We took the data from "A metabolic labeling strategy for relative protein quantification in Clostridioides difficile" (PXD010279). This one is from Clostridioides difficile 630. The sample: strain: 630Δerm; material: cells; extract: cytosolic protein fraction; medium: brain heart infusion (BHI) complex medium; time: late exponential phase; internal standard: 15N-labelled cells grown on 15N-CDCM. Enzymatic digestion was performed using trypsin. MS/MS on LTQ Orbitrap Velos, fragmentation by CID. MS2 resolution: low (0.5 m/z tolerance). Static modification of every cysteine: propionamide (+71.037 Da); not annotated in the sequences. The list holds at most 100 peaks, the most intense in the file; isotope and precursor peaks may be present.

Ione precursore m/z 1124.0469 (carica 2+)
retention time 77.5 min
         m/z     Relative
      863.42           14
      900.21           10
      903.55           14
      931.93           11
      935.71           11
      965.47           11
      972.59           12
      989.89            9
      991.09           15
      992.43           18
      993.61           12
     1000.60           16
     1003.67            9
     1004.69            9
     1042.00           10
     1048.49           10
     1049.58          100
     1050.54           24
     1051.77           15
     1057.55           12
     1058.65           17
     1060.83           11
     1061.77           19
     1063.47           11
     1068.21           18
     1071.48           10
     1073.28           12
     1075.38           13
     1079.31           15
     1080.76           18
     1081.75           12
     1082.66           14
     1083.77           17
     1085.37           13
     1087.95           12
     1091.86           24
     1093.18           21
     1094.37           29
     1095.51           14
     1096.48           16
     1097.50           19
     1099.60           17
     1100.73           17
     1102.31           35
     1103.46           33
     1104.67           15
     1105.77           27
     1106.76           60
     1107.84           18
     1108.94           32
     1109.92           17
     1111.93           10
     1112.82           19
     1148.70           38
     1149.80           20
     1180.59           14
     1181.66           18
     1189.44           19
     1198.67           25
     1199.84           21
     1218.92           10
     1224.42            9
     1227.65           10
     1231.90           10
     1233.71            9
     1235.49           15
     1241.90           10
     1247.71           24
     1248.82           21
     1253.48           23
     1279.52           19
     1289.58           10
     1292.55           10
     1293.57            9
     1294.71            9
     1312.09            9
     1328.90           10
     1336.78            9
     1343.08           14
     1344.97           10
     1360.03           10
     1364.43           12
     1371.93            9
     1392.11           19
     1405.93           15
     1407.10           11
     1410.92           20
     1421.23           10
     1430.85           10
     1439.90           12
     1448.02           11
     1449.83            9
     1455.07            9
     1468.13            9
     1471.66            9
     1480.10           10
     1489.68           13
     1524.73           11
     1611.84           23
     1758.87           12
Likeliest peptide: IFDIFSNYVVGEEDMDLIK
Posterior probability: 99%
Molecular formula: C103H155N21O33S; Theoretical neutral mass: 2246.0817 Da; Mass error: -1.1 ppm; Intensity explained: 24%; Backbone bonds with an ion: 7 of 18; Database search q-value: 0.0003; From protein: CDP-glycerol:Poly(Glycerophosphate) glycerophosphotransferase (CD630_02440, Q18CY0); Residues: 428-446; Protein's organism: Clostridioides difficile; Neutral mass: 2246.079 Da
Peak assignments: 863.42 is y7 | 972.59 is a8 | 1000.60 is b8 | 1049.58 is y9 | 1050.54 is y9 13C | 1099.60 is b9 | 1148.70 is y10 | 1149.80 is y10 13C | 1181.66 is b10-NH3 | 1198.67 is b10 | 1199.84 is b10 13C | 1247.71 is y11 | 1248.82 is y11 13C | 1524.73 is y13 | 1611.84 is y14 | 1758.87 is y15